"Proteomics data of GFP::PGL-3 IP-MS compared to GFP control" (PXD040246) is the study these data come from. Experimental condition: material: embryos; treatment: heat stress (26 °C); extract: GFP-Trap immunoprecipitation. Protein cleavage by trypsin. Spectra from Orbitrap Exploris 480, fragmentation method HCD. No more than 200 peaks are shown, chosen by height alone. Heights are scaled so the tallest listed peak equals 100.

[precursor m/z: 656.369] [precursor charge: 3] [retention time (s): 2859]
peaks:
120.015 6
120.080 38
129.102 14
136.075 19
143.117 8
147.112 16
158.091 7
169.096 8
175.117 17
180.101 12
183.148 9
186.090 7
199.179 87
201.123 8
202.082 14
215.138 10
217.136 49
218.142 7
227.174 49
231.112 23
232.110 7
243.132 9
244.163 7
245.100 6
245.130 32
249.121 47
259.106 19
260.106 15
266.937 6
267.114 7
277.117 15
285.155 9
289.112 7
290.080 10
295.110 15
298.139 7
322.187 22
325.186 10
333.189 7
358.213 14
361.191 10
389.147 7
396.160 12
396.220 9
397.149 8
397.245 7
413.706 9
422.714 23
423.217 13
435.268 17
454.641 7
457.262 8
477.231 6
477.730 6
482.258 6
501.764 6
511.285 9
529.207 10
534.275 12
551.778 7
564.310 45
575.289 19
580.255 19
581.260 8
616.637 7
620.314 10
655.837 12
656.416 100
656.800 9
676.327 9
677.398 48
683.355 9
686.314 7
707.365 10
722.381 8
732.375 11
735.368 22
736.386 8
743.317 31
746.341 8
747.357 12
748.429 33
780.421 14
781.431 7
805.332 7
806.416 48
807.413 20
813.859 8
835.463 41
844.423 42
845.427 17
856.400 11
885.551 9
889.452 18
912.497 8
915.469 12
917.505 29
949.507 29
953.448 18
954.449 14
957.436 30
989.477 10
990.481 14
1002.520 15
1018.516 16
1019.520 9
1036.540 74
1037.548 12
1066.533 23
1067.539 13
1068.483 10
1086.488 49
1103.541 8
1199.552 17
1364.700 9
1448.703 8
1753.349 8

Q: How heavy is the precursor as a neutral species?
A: Result 1966.085 Da; calc: (m/z − 1.00728) × 3.

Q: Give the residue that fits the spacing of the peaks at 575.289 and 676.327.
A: The gap equals 101.038 and corresponds to threonine (T), which has a residue mass of 101.048.

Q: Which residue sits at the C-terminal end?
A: Lysine, i.e. K.

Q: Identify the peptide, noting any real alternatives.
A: LISTLVTPLNAPATPSM[Oxidation]PK
Assignment confidence: almost certain

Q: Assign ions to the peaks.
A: y1 (147.112) | y2 (244.163) | y5 (575.289) | y6 (676.327) | y7 (747.357) | y8 (844.423) | y8++ (422.714) | y9 (915.469) | y12++ (620.314) | b2 (227.174) | y1-H2O (129.102) | y5-CH4SO (511.285) | y8-CH4SO (780.421) | y8-H2O++ (413.706) | b4-H2O (397.245) | a2 (199.179) | y8++ isotope (423.217) | y8-CH4SO isotope (781.431) | y8 isotope (845.427)

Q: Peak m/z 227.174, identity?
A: The peak at m/z 227.174 is the ion b2, which here means the first 2 residues (LI), charge 1+.

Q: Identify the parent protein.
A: 3-hydroxyacyl-CoA dehydrogenase NAD binding domain-containing protein (CELE_F21C10.10, Q19660), residues 202 to 220.